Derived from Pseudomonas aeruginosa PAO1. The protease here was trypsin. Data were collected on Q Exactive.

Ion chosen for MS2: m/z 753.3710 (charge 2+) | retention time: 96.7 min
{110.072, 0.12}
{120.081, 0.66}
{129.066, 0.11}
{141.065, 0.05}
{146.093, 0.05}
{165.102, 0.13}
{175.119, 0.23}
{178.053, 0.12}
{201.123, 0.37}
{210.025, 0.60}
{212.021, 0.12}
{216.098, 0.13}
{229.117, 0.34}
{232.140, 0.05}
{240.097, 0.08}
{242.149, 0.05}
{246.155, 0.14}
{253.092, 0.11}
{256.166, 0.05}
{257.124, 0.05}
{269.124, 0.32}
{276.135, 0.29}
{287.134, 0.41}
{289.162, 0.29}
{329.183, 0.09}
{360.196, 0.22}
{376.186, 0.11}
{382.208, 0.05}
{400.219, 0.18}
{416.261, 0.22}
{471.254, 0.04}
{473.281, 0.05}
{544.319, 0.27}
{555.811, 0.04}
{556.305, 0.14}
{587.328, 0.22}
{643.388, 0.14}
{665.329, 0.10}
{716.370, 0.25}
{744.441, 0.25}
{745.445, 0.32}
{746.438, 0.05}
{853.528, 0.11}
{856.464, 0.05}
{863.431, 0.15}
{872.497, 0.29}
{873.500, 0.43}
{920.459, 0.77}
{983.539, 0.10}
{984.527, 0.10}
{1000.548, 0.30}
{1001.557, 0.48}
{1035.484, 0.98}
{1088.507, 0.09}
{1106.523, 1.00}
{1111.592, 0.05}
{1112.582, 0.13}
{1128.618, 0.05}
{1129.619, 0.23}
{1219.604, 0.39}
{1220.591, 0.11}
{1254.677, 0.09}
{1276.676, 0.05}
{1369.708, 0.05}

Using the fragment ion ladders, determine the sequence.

The precursor sits at m/z 753.3710 with charge 2+, so the neutral mass is 1504.727 Da.

The y series goes from the C-terminus, and its starting value is water plus a proton (19.018):
y1 175.119: +156.101 = R
y2 232.140: +57.021 = G
y3 289.162: +57.022 = G
y4 360.196: +71.034 = A
y5 473.281: +113.085 = L/I
y6 587.328: +114.047 = N
y7 716.370: +129.042 = E
y8 863.431: +147.061 = F
y9 920.459: +57.028 = G
y10 1035.484: +115.025 = D
y11 1106.523: +71.039 = A
y12 1219.604: +113.081 = L/I
The whole peptide (MH+) lies 286.13 above the last y ion, matching a gap of unknown composition

Start at 1.007 (a proton) and follow the b series from the N-terminus:
b(n) 287.134: +286.127 = a gap of unknown composition
b(n) 400.219: +113.085 = L/I
b(n) 471.254: +71.035 = A

Partial sequence: <286.127>LADGFENLAGGR. Mass does not tell L from I, so L stands for either.

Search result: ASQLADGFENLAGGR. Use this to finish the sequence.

- ASQ: calculated 286.128, observed 286.127
The whole peptide comes to 1504.727 Da, against 1504.727 measured.

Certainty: very strong, 99%
Labelled peaks: imm(F) 120.081, int(AG) 129.066, b2-H2O 141.065, y1 175.119, int(SQ) 216.098, y2 232.140, int(QL) 242.149, b3-H2O 269.124, b3 287.134, y3 289.162, int(SQL) 329.183, y4 360.196, b4-H2O 382.208, b4 400.219, b5 471.254, y5 473.281, y6 587.328, y13-H2O²⁺ 665.329, y7 716.370, y8 863.431, y9 920.459, y10 1035.484, y11-H2O 1088.507, y11 1106.523, y12 1219.604
Likely also present: DLFQQQTVQGLAR (2+, m/z 752.40): b2 229.117, y2 246.155, b3 376.186, y4 416.261, y5 544.319, y6 643.388, y8 872.497, y9 1000.548, y10 1128.618